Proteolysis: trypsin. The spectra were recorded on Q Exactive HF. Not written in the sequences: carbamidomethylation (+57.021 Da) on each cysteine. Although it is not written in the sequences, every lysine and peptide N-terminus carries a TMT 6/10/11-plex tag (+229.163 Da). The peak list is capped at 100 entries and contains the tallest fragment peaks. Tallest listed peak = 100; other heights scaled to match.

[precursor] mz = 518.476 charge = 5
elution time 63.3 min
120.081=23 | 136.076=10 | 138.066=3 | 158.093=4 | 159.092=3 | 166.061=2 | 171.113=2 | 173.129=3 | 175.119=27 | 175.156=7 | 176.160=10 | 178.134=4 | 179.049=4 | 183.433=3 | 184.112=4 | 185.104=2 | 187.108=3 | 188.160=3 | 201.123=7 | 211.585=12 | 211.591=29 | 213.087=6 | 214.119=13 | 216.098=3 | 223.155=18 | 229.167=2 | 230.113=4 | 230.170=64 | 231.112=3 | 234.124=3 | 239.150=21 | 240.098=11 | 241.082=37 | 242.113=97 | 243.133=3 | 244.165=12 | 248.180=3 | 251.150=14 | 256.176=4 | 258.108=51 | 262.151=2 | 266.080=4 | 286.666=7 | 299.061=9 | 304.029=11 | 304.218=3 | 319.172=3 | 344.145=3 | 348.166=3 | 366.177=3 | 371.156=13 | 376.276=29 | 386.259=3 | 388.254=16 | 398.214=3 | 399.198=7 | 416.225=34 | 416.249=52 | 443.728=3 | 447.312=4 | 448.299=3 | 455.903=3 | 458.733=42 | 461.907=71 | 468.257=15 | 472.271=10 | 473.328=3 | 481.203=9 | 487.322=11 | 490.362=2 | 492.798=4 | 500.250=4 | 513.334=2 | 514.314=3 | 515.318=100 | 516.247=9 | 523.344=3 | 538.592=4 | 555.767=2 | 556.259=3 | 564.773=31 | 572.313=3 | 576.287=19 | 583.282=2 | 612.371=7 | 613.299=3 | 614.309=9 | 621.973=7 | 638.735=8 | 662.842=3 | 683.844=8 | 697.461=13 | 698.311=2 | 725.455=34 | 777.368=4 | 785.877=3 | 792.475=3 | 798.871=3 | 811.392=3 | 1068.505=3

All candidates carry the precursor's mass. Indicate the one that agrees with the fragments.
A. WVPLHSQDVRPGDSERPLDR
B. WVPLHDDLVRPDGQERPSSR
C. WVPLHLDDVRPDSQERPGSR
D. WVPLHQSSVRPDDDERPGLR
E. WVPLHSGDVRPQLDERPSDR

Answer: C, WVPLHLDDVRPDSQERPGSR. Count the b and y ions that match: 7 for A, 12 for B, 17 for C, 7 for D and 7 for E.

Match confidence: 99%
Marked peaks: 158.09 -> y1-NH3, 159.09 -> immonium W, 175.12 -> y1, 213.09 -> int PD, 216.10 -> int SQ, 223.16 -> int LH-CO, 230.11 -> int QE-CO, 230.17 -> cleaved tag, 240.10 -> int QE-H2O, 242.11 -> int PGS, 251.15 -> int LH, 256.18 -> int VR, 258.11 -> int QE, 262.15 -> y2, 286.67 -> y5++, 319.17 -> y3, 344.15 -> int LDD, 366.18 -> int HLD, 388.25 -> a1, 398.21 -> y4-H2O, 399.20 -> y4-NH3, 416.23 -> y4, 416.25 -> b1, 458.73 -> y8++, 461.91 -> y12+++, 468.26 -> int DVRP, 481.20 -> int HLDD, 487.32 -> a2, 500.25 -> y13+++, 515.32 -> b2, 516.25 -> y9++, 538.59 -> y14+++, 555.77 -> y10-H2O++, 556.26 -> y10-NH3++, 564.77 -> y10++, 576.29 -> y15+++, 612.37 -> b3, 621.97 -> y16+++, 683.84 -> y12-NH3++, 697.46 -> a4, 725.46 -> b4, 798.87 -> y14-NH3++